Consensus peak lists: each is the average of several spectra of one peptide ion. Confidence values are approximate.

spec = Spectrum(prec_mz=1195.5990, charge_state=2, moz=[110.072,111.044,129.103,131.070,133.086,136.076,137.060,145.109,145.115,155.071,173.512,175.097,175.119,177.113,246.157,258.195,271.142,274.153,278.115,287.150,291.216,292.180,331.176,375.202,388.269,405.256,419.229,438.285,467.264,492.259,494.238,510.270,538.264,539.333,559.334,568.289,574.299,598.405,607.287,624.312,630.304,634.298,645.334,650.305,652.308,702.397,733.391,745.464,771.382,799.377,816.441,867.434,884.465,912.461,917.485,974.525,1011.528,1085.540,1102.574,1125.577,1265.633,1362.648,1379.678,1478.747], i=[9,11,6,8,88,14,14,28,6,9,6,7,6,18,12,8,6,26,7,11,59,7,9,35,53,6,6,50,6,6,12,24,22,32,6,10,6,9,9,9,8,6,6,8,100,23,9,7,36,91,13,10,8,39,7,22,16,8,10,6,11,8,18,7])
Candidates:
* [iTRAQ4plex]-ETYNFLVNYQGTNYTFK[iTRAQ4plex] 0.99
Modified residues: an iTRAQ 4-plex tag on the N-terminus and an iTRAQ 4-plex tag on K17
Cleavages seen: 15 of 16
Residues whose order the peaks leave open: Q10-G11
Matched peaks:
b4 652.308
b5 799.377
y1 291.216
y2 438.285
b6 912.461
a5 771.382
b2 375.202
y3 539.333
cleaved tag 145.109
b1 274.153
a3 510.270
y4 702.397
b3 538.264
y10 1379.678
b7 1011.528
immonium Y 136.076
y5 816.441
a1 246.157
y9 1265.633
y8 1102.574
y9-H2O++ 624.312
y10-NH3 1362.648
y8-NH3 1085.540
a6 884.465
int. YN 278.115
y11 1478.747
y6 917.485
b4-H2O 634.298
b8 1125.577

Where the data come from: Species of origin: Plasmodium falciparum. The spectra were recorded with HCD fragmentation.